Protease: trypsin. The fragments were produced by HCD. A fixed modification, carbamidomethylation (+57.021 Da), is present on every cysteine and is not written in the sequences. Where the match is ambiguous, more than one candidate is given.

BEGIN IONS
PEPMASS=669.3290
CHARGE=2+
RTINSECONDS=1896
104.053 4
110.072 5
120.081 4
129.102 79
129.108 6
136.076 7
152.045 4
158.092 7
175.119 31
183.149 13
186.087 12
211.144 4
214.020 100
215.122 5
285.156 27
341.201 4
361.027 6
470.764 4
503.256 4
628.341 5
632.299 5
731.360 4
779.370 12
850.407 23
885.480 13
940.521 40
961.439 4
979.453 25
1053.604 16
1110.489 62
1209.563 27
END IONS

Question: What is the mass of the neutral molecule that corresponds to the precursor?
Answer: 1336.643 Da [(m/z − 1.00728) × 2].

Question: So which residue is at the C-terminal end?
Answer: The residue is arginine (R).

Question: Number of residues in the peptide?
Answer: Length: 11 residues.

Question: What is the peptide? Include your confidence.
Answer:
1. KVMEAFEQAER (very strong, 99%)

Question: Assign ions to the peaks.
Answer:
175.119  y1
503.256  y4
632.299  y5
779.370  y6
850.407  y7
979.453  y8
1110.489  y9
1209.563  y10
158.092  y1-NH3
961.439  y8-H2O
211.144  b2-NH3
341.201  b3-H2O
104.053  M immonium
120.081  F immonium

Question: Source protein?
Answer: 2-oxoisovalerate dehydrogenase subunit alpha, mitochondrial (BCKDHA, P12694, Homo sapiens), residues 389 to 399.

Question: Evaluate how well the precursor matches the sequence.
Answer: The m/z calculates to 669.3295, so the error is -0.8 ppm.

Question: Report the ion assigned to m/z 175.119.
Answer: At m/z 175.119 the ion is y1, which denotes the last residue (R), charge 1+.